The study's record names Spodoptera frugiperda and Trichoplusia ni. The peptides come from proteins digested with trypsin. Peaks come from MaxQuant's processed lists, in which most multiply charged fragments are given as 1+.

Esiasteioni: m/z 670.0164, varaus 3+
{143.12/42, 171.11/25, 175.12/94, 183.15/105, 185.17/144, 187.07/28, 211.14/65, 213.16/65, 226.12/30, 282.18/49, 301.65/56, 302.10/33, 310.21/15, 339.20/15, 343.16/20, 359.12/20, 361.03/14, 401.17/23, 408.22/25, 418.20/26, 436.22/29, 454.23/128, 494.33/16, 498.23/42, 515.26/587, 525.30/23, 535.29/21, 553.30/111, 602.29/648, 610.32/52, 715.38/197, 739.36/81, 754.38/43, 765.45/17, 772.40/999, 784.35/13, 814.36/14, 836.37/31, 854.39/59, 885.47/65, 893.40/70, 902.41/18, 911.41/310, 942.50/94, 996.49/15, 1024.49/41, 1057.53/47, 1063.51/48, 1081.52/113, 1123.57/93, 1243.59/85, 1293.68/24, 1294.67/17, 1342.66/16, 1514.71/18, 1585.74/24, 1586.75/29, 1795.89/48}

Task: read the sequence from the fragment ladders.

The precursor is at m/z 670.0164, its charge is 3+, and its neutral mass is 2007.027 Da.

Beginning at water plus a proton (19.018), read the y ions from the C-terminus:
y1 175.12: +156.10 = R
y3 418.20: +243.08 = a mass that would fit D + Q, or E + N
y4 515.26: +97.06 = P
y5 602.29: +87.03 = S
y6 715.38: +113.09 = L/I
y7 772.40: +57.02 = G
y8 885.47: +113.07 = L/I
y9 942.50: +57.03 = G
y10 1057.53: +115.03 = D
y 1243.59: +186.06 = a mass that would fit W, or A + D, or E + G
y 1342.66: +99.07 = V
y 1514.71: +172.05 = a mass that would fit D + G
y 1585.74: +71.03 = A
y 1795.89: +210.15 = a mass that would fit L/I + P
Last y ion to MH+: 212.14 = a mass that would fit L/I + V

b fragments, read from the N-terminus, starting with one proton (1.007):
b2 213.16: +212.15 = a mass that would fit L/I + V
b3 310.21: +97.05 = P
b5 494.33: +184.12 = a mass that would fit A + L/I
b 765.45: +271.12 = a mass that would fit D + R
b 1123.57: +358.12 = a gap, left open
b 1293.68: +170.11 = a mass that would fit A + V, or G + L/I

b 310.21 plus y 1585.74 differs from the neutral mass plus two protons by 113.09 = L/I

Result: [212.15]PLA[172.05]V[186.06]DGLGLSP[243.08]R, incomplete where a mass is shown. Leu and Ile weigh the same, so both are written L.

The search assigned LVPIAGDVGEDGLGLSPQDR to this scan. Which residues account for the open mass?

LV accounts for the 212.15 gap (calc. 212.152).
GD accounts for the 172.05 gap (calc. 172.048).
GE accounts for the 186.06 gap (calc. 186.064).
QD accounts for the 243.08 gap (calc. 243.086).
Peptide mass: 2007.027 Da (calculated).

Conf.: secure
Annotation: 175.12 = y1 | 418.20 = y3 | 515.26 = y4 | 602.29 = y5 | 301.65 = y5++ | 715.38 = y6 | 772.40 = y7 | 885.47 = y8 | 942.50 = y9 | 1057.53 = y10 | 1243.59 = y12 | 1342.66 = y13 | 1514.71 = y15 | 1585.74 = y16 | 1795.89 = y18 | 213.16 = b2 | 310.21 = b3 | 494.33 = b5 | 765.45 = b8 | 1123.57 = b12 | 1293.68 = b14 | 498.23 = y4-NH3 | 754.38 = y7-H2O | 185.17 = a2 | 143.12 = GL-CO internal | 171.11 = GL internal | 183.15 = PI-CO internal | 187.07 = GE internal | 211.14 = PI internal | 226.12 = PQ internal | 282.18 = PIA internal | 302.10 = GED internal | 339.20 = PIAG internal | 343.16 = AGDV internal | 359.12 = GEDG internal | 401.17 = DVGE internal | 454.23 = PIAGD internal | 553.30 = PIAGDV internal | 1586.75 = y16 13C